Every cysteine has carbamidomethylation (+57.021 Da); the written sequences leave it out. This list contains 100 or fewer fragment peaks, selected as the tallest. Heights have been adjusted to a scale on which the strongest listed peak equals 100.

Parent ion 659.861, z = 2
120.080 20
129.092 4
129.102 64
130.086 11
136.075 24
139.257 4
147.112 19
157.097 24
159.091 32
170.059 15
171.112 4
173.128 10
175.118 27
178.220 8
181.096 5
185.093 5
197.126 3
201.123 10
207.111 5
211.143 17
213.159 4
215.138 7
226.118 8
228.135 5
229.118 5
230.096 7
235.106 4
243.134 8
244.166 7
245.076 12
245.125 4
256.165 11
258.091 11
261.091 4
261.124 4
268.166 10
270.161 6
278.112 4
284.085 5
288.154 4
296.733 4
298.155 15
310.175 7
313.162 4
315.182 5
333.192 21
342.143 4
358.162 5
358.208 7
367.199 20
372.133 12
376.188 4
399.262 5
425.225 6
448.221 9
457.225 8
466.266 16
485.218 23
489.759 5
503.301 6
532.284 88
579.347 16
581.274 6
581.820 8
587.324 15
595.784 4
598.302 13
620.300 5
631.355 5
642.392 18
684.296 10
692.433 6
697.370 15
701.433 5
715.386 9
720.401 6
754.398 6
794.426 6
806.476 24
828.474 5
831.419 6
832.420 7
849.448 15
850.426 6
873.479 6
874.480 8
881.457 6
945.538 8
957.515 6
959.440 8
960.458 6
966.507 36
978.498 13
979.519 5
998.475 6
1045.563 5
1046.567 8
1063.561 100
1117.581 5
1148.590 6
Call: GVVPCNILVGYK (99%)
Mods: only the fixed ones
Monoisotopic mass: 1317.7115 Da
Explained intensity: 49%
Bond coverage: 11 of 11
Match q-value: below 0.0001
Protein match: Serine incorporator 1 (SERINC1, Q9NRX5)
Residues: 77-88
Organism: Homo sapiens
Observed mass: 1317.707 Da
Labelled peaks:
* 147.11 = y1+
* 310.18 = y2+
* 367.20 = y3+
* 466.27 = y4+
* 579.35 = y5+
* 692.43 = y6+
* 806.48 = y7+
* 966.51 = y8+
* 1063.56 = y9+
* 532.28 = y9++
* 581.82 = y10++
* 631.36 = y11++
* 157.10 = b2+
* 256.17 = b3+
* 130.09 = y1-NH3+
* 129.10 = a2+
* 197.13 = internal-VP
* 213.16 = internal-LV
* 228.14 = internal-NI
* 230.10 = internal-PC-CO
* 258.09 = internal-PC
* 372.13 = internal-PCN
* 485.22 = internal-PCNI
* 598.30 = internal-PCNIL
* 697.37 = internal-PCNILV
* 136.08 = imm(Y)

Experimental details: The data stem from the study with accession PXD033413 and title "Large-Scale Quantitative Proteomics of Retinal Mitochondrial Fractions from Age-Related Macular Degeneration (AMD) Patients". Organism of origin: Homo sapiens. Experimental condition: material: retinal pigment epithelium, organelle-enriched fraction; clinical group: early AMD (Minnesota Grading System stage 2). Protease for the digest: trypsin. Data were collected on Orbitrap Fusion Lumos.